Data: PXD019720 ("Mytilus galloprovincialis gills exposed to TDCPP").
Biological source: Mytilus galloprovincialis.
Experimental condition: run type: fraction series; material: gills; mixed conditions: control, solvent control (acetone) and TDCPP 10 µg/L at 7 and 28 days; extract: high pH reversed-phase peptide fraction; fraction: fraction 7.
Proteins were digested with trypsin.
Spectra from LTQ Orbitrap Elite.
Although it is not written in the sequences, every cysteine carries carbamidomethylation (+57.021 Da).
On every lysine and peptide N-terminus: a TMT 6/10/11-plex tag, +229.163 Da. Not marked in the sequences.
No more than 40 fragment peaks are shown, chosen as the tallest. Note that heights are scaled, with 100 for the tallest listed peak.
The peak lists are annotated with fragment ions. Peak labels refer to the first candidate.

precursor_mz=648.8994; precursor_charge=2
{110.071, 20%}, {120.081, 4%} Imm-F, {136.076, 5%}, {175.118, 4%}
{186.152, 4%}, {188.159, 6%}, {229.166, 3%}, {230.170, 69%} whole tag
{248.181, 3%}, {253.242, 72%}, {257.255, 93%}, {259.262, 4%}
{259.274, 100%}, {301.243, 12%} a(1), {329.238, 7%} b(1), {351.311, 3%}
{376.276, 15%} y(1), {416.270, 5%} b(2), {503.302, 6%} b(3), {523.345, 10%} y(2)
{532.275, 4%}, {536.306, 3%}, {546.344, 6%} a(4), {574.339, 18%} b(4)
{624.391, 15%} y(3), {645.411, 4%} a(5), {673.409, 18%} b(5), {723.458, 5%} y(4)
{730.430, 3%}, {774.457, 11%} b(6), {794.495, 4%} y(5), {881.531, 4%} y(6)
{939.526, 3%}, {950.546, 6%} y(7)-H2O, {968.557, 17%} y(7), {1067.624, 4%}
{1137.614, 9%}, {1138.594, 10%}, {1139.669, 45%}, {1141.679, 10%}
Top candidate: VSSAVTFK
Confidence: 0.99
Modifications: only the fixed ones
Elemental formula: C54[13C]8H103N11[15N]2O16
Mass error: -1.0 ppm
Share of listed intensity explained: 37%
Bond coverage: 7 of 7
Measured neutral mass: 1295.784 Da